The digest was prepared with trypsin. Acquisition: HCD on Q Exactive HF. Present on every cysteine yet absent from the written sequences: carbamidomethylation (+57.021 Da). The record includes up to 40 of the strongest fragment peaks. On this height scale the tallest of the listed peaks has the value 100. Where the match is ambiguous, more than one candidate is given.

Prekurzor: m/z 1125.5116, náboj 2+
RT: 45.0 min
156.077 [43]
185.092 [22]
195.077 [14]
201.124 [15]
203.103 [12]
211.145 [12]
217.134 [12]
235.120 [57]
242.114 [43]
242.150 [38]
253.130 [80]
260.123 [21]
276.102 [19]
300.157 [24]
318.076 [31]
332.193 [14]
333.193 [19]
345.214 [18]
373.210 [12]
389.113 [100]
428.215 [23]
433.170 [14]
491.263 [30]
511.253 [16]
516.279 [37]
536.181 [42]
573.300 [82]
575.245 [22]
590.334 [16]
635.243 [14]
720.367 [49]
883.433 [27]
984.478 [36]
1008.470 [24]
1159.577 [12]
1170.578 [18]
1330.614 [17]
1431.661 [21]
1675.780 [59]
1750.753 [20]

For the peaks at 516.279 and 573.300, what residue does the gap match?
They sit 57.021 apart, and that matches glycine (G) (residue mass 57.021).

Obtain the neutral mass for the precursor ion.
It comes to 2249.009 Da, via (m/z − 1.00728) × 2.

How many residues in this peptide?
20 residues in total.

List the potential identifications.
ADIQM(+15.99)PFTCSVTYFGPSGQK [99%]

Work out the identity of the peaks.
573.300 = y6, 1675.780 = y15, 720.367 = y7, 242.114 = internal-GPS, 516.279 = y5, 984.478 = y9, 883.433 = y8, 300.157 = b3, 428.215 = b4, 575.245 = b5, 1431.661 = y13, 1170.578 = y11, 1330.614 = y12, 511.253 = b5-CH4SO, 332.193 = y3